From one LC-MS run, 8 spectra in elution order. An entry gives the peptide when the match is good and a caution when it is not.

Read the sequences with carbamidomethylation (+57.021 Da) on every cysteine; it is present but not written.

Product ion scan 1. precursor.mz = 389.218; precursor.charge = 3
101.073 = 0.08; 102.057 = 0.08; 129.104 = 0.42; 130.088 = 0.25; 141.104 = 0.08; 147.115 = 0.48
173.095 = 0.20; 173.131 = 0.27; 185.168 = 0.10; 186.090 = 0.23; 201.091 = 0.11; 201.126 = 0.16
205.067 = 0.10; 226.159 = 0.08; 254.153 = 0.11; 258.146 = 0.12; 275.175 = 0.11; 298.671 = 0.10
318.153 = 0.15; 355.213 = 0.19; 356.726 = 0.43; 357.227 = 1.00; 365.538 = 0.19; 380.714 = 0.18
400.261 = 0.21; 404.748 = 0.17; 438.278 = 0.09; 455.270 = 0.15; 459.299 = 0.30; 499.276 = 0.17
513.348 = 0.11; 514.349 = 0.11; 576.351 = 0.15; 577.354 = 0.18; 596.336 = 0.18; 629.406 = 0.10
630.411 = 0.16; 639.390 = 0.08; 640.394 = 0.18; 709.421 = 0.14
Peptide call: APSGHEVELVK
Confidence: 60%
Alternatives: anything else (prob. 40%)
Labelled peaks:
- y1-NH3, 130.09
- a2, 141.10
- y1, 147.12
- y9^2+, 499.28

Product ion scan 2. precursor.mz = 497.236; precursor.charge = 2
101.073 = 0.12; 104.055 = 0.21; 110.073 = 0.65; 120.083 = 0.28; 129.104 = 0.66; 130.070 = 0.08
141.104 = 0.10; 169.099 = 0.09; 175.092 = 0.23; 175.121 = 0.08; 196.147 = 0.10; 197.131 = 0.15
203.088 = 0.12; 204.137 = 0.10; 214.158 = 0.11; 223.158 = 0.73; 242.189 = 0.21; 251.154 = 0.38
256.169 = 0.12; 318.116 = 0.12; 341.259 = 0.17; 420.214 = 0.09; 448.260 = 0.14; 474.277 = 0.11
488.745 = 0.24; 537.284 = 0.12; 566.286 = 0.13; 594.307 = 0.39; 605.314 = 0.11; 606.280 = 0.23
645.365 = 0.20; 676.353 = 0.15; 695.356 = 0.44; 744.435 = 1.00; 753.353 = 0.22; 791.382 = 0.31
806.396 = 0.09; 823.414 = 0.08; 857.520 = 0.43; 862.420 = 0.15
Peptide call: MADAMIEGR
Confidence: 99%
Matched intensity: 17%; Bonds covered: 6 of 8; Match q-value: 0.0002
Labelled peaks:
- imm(M), 104.06
- a2, 175.09
- y1, 175.12
- b2, 203.09
- b3, 318.12
- y4, 474.28
- y5, 605.31
- y6, 676.35
- y7, 791.38
- y8, 862.42

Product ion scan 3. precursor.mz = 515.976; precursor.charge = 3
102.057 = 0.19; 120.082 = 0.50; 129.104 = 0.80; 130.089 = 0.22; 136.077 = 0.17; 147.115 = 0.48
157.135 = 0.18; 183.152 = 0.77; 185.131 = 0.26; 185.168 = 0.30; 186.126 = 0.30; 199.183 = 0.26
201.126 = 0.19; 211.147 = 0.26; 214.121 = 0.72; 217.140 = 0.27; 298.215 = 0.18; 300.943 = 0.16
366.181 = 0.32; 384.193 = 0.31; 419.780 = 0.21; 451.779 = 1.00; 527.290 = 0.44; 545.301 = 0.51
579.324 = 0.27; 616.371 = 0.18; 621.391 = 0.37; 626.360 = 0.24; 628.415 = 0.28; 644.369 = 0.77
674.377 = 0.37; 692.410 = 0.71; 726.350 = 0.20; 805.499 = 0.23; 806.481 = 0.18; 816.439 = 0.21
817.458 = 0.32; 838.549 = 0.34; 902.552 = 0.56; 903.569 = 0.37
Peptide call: KVSETVPIIM[Oxidation]LTAK
Confidence: 90%
Matched intensity: 54%; Bonds covered: 6 of 13; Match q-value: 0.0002
Labelled peaks:
- imm(E), 102.06
- y1-H2O, 129.10
- y1-NH3, 130.09
- y1, 147.12
- y2-NH3, 201.13
- b2-NH3, 211.15
- y8-CH4SO^2+, 419.78
- y8^2+, 451.78
- b5-H2O, 527.29
- b5, 545.30
- y5, 579.32
- a6, 616.37
- b6-H2O, 626.36
- y6-CH4SO, 628.42
- b6, 644.37
- y6, 692.41
- y7, 805.50
- y8-CH4SO, 838.55
- y8, 902.55

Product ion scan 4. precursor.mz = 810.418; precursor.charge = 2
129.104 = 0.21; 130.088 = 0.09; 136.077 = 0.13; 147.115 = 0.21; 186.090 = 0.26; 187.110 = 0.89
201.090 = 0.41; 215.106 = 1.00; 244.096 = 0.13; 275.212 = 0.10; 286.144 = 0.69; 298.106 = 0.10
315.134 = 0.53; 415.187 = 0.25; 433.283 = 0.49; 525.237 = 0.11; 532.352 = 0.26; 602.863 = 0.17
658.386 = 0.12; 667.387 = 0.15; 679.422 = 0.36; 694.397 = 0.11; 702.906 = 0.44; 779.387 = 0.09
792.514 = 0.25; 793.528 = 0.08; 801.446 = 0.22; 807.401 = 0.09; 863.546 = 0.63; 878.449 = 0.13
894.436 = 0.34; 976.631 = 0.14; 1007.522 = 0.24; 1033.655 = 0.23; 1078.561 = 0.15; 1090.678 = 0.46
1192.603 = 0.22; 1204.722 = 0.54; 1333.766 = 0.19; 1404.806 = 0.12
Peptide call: ANELNALSTAEMVEK
Confidence: 90%
Matched intensity: 23%; Bonds covered: 8 of 14; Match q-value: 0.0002
Labelled peaks:
- y1-H2O, 129.10
- y1-NH3, 130.09
- y1, 147.12
- b2, 186.09
- b3-NH3, 298.11
- b3, 315.13
- b5-NH3, 525.24
- y7, 807.40
- y8, 894.44
- y9, 1007.52
- y10, 1078.56
- y11, 1192.60
Looks chimeric with: DVAENGGIALFVGTKK (2+), giving b2 215.11, y2 275.21, b3 286.14, b4 415.19, y4 433.28, y5 532.35, y6 679.42, y7 792.51, y8 863.55, y9 976.63, y10 1033.66, y11 1090.68, y12 1204.72, y13 1333.77, y14 1404.81

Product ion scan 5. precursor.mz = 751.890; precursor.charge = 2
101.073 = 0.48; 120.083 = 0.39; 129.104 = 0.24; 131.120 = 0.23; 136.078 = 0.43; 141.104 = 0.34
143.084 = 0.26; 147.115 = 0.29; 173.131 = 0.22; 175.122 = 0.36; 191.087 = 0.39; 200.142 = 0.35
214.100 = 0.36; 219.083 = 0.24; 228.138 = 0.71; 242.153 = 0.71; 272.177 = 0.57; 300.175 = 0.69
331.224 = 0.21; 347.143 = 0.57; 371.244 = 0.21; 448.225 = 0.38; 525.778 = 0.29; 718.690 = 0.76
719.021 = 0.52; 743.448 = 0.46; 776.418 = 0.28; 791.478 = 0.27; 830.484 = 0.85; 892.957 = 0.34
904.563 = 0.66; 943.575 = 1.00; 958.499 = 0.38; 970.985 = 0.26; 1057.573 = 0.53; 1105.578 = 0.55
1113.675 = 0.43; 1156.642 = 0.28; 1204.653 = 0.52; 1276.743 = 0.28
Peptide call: SMQVVDTFITAYK
Confidence: 90%
Matched intensity: 24%; Bonds covered: 5 of 12; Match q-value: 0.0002
Labelled peaks:
- imm(Q), 101.07
- imm(F), 120.08
- y1-H2O, 129.10
- imm(Y), 136.08
- y1, 147.12
- a2, 191.09
- b2, 219.08
- b3, 347.14
- y8, 958.50
- y9, 1057.57
- y10, 1156.64
Looks chimeric with: INYGILSTASIVPR (2+), giving y1 175.12, b2 228.14, y2 272.18, y3 371.24, b4 448.23, y7 743.45, y8 830.48, y9 943.58, y11 1113.68, y12 1276.74

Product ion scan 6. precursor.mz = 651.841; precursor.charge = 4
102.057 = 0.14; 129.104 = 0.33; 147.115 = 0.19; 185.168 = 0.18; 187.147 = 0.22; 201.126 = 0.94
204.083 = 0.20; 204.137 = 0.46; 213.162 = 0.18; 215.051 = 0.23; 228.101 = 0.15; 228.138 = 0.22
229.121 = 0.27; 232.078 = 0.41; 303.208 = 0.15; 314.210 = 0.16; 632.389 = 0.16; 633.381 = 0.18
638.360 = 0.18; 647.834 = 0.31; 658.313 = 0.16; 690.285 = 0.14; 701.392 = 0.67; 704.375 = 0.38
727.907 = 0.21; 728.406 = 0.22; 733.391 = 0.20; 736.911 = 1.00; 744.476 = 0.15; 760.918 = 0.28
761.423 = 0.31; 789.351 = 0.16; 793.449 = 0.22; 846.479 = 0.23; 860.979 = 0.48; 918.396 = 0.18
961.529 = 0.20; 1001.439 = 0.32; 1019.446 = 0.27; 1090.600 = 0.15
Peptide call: DIAKDDMETLATENEAIKEALVGK
Confidence: 90%
Matched intensity: 57%; Bonds covered: 11 of 23; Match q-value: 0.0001
Labelled peaks:
- imm(E), 102.06
- y1-H2O, 129.10
- y1, 147.12
- int. LV-CO, 185.17
- a2, 201.13
- y2, 204.14
- int. LV, 213.16
- b2, 229.12
- y3, 303.21
- b6, 658.31
- y13^2+, 701.39
- y14-H2O^2+, 727.91
- y14-NH3^2+, 728.41
- y14^2+, 736.91
- y7, 744.48
- b7, 789.35
- y15^2+, 793.45
- b8, 918.40
- b9-H2O, 1001.44
- b9, 1019.45

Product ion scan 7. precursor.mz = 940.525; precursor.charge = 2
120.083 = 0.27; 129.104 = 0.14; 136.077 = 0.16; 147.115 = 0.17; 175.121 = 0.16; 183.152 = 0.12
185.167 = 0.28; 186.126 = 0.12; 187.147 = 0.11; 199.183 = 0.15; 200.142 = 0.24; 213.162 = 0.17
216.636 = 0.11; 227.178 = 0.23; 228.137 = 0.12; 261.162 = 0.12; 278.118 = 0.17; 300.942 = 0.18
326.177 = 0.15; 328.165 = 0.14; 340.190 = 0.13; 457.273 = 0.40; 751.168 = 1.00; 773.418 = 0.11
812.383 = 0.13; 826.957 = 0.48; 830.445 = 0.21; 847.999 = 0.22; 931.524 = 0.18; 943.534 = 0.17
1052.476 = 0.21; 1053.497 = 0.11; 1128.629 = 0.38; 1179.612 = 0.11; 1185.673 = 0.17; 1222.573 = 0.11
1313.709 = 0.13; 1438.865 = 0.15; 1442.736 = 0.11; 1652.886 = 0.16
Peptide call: QVPLEQELIEVQEAVR
Confidence: 90%
Matched intensity: 30%; Bonds covered: 8 of 15; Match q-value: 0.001
Labelled peaks:
- y1, 175.12
- a2, 200.14
- b2, 228.14
- int. PLE, 340.19
- y14^2+, 826.96
- y7, 830.45
- p-H2O^2+, 931.52
- y8, 943.53
- b10, 1179.61
- y10, 1185.67
- y11, 1313.71
- y12, 1442.74
- y14, 1652.89

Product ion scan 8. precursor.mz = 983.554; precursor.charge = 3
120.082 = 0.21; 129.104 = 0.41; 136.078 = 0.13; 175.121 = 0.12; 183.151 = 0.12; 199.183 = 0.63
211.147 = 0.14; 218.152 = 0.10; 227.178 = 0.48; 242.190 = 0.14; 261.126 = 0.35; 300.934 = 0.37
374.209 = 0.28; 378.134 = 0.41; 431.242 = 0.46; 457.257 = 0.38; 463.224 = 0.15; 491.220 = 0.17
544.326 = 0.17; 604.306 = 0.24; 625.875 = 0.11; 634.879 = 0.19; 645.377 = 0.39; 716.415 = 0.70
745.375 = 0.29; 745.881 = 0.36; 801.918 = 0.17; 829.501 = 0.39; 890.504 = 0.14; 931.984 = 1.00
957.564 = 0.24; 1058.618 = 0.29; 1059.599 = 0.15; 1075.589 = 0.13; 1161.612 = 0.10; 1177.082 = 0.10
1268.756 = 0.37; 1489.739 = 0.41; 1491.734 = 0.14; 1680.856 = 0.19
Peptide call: KIPAYGFIGQVLDYDPLTQIATIQQR
Confidence: 90%
Matched intensity: 34%; Bonds covered: 10 of 25; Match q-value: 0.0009
Labelled peaks:
- imm(F), 120.08
- imm(Y), 136.08
- y1, 175.12
- b2, 242.19
- y3, 431.24
- y4, 544.33
- y11-H2O^2+, 625.88
- y11^2+, 634.88
- y5, 645.38
- y6, 716.42
- y7, 829.50
- y8, 957.56
- y9, 1058.62
- y11, 1268.76

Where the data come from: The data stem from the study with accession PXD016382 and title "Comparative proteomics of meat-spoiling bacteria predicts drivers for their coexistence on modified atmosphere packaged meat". Sample conditions: material: bacterial cells; medium: meat simulation medium; time: exponential growth phase. Peptides were generated by digestion with trypsin. MS2 spectra: HCD, acquired on Q Exactive HF-X.